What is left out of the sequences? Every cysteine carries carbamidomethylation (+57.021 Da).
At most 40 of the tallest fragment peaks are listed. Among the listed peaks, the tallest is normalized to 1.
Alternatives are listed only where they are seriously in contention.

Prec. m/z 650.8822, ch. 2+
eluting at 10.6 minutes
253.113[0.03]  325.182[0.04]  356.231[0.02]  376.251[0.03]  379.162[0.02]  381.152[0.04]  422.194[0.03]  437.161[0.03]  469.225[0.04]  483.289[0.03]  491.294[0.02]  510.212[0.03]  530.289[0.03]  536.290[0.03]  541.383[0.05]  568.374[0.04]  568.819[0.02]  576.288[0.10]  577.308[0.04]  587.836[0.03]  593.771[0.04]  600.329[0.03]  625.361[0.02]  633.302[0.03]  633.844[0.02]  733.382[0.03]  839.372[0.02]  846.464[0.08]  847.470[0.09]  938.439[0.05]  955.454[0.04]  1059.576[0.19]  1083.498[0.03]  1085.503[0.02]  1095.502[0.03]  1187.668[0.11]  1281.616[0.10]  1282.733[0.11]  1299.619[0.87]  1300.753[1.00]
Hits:
* IKNVLNENTKK, almost certain, 99%
Matched intensity: 45% | Cleavages seen: 6 of 10 | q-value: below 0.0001 | Measured neutral mass: 1299.750 Da
Interpreted peaks: b3 (356.23), y3 (376.25), y9++ (530.29), b5 (568.37), b10-H2O++ (568.82), y6 (733.38), y7 (846.46), y7 isotope (847.47), y9 (1059.58), y10 (1187.67), precursor (1300.75)

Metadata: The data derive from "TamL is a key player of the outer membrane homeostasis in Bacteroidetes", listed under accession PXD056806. The sample analysed here came from Flavobacterium johnsoniae. The sample: medium: CYE medium. Protease: trypsin. The instrument in this experiment was timsTOF Pro.